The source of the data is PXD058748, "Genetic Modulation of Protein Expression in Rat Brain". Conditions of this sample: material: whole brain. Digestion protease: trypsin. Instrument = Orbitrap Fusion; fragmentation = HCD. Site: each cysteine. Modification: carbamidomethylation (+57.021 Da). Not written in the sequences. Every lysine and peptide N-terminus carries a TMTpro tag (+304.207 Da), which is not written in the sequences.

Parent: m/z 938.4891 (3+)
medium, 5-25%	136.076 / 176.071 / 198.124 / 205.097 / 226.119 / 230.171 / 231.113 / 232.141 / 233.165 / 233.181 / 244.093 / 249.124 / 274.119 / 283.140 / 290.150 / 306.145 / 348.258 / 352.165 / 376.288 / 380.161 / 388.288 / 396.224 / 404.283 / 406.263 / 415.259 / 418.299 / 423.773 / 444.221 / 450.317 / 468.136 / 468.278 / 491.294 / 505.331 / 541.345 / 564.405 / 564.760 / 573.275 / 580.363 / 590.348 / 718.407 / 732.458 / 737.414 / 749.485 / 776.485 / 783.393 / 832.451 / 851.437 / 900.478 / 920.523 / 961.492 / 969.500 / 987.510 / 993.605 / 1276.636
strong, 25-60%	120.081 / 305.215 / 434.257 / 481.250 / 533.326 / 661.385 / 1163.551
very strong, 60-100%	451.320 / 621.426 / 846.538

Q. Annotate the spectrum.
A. 120.081 (imm(F)), 136.076 (imm(Y)), 198.124 (int(PQ-28)), 226.119 (int(PQ)), 244.093 (int(NE)), 283.140 (int(PQG)), 305.215 (cleaved tag), 396.224 (int(PQGL)), 406.263 (a1), 415.259 (y5-17^2), 423.773 (y5^2), 434.257 (b1), 451.320 (y1), 505.331 (a2), 533.326 (b2), 564.405 (y2), 621.426 (y3), 661.385 (b3), 718.407 (b4), 732.458 (y4-17), 749.485 (y4), 832.451 (b5), 846.538 (y5), 961.492 (b6), 993.605 (y6), 1163.551 (b8), 1276.636 (b9)

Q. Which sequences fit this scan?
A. EVQGNESDLFM[+15.9949]SYFPQGLK (90%)

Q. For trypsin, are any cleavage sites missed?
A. The peptide contains none.